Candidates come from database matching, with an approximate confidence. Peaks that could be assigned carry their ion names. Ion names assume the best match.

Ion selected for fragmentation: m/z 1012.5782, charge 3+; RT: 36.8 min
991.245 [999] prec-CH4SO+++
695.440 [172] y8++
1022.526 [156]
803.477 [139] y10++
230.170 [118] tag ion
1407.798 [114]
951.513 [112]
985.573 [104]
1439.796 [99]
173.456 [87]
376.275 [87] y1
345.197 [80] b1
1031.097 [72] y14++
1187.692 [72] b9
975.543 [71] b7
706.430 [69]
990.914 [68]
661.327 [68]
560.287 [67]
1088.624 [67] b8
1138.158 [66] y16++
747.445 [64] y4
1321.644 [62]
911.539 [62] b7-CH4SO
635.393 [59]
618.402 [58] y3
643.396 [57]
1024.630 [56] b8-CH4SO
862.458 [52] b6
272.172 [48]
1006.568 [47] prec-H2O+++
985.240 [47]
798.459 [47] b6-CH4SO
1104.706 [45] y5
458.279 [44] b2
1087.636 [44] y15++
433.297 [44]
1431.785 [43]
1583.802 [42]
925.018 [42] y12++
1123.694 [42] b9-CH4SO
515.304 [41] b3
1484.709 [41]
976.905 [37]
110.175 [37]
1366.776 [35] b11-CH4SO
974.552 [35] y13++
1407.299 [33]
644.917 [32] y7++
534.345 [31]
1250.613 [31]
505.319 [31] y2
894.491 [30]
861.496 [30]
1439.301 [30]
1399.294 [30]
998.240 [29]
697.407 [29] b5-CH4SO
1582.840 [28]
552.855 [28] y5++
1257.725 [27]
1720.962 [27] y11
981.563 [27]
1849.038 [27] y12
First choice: [TMT6plex]-DLGM[Oxidation]VTILVQDTDTALK[TMT6plex]ELEK[TMT6plex] [very strong]
Elemental formula: C125[13C]12H234N27[15N]3O43S
Share of listed intensity explained: 61%
From protein: Bifunctional epoxide hydrolase 2 (EPHX2, P34913)
Position in protein: 195-215
Organism: Homo sapiens
Stretches of unproven order: M4-V5, T12-D13, A15-L16

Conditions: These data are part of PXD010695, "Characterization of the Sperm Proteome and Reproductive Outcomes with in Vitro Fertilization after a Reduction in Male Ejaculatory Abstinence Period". The specimen is from Homo sapiens. Sample conditions: material: sperm from semen; clinical group: normal. The proteins were cleaved with trypsin. Spectra were acquired by HCD fragmentation; the instrument was Orbitrap Fusion.